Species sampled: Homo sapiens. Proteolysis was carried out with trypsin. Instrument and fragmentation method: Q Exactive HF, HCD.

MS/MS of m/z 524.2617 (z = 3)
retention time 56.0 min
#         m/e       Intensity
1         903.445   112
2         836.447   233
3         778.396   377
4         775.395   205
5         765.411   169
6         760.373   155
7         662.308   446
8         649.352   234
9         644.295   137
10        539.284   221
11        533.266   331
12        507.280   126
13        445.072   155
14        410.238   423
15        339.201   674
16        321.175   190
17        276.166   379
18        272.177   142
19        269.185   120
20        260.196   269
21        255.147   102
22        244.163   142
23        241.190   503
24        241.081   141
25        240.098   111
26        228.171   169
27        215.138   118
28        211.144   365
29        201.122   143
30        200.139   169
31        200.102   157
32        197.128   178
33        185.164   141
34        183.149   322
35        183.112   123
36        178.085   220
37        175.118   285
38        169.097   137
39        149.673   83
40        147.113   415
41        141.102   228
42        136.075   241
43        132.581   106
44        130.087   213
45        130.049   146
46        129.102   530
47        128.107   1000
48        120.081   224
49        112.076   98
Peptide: (+26.02)-LAQAEEQLEQETR (confidence 0.90)
Modified residues: an acetaldehyde adduct on the N-terminus
Mass error: -0.1 ppm
Share of listed intensity explained: 33%
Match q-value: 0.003
Protein's organism: Homo sapiens
Neutral mass: 1569.763 Da
Ions assigned:
mz,ion
175.118,y_1
276.166,y_2
533.266,y_4
662.308,y_5
775.395,y_6
903.445,y_7
211.144,b_2
339.201,b_3
410.238,b_4
539.284,b_5
644.295,y_5-H2O
183.149,a_2